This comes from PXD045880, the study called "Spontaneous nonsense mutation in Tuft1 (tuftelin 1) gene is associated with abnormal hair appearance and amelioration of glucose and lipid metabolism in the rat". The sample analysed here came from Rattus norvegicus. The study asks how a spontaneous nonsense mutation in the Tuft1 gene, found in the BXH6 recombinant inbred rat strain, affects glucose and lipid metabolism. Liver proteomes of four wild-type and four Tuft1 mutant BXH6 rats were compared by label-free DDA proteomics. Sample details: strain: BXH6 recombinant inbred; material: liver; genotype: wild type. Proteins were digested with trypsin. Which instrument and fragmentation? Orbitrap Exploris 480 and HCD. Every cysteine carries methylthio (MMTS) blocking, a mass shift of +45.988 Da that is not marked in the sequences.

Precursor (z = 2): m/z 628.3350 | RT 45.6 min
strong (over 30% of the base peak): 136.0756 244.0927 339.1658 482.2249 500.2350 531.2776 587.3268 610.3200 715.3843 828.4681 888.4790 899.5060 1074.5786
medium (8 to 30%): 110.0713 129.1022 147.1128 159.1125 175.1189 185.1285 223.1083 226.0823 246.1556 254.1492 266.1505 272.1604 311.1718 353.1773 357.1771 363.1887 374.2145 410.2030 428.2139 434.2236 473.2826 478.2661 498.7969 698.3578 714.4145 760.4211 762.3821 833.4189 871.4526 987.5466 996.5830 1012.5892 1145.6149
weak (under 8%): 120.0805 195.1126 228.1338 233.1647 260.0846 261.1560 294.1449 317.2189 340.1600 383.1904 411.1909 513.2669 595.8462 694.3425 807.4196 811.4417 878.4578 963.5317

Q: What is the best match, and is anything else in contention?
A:
* ENLALQNVQAR - strong, 90%

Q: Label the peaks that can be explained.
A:
175.1189,y1
185.1285,LA internal
226.0823,b2-H2O
228.1338,NL internal
244.0927,b2
246.1556,y2
339.1658,b3-H2O
357.1771,b3
374.2145,y3
410.2030,b4-H2O
411.1909,b4-NH3
428.2139,b4
473.2826,y4
587.3268,y5
698.3578,y6-NH3
715.3843,y6
811.4417,y7-NH3
828.4681,y7
899.5060,y8
1012.5892,y9